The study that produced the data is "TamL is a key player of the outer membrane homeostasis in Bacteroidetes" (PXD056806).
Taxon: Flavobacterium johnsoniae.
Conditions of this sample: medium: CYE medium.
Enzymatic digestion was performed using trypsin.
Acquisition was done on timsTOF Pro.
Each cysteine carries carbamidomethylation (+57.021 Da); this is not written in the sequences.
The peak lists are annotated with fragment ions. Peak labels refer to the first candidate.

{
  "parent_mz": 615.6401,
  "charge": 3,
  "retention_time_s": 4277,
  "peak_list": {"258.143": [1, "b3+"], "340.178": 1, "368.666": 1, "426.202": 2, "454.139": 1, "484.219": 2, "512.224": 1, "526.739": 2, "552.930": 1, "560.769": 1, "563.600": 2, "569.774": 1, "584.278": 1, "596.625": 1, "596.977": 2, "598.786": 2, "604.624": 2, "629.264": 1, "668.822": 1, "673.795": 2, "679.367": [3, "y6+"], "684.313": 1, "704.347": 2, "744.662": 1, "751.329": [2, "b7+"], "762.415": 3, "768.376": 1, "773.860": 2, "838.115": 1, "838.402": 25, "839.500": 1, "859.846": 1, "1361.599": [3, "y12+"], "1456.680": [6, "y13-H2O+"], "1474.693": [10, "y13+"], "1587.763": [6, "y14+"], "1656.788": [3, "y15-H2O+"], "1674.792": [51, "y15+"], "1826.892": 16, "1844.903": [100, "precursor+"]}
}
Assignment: GISILNDQSSLGLAQYK with a calcium ion in place of two protons (+37.947 Da) (unlocalised), 0.40
Precursor neutral mass: 1843.898 Da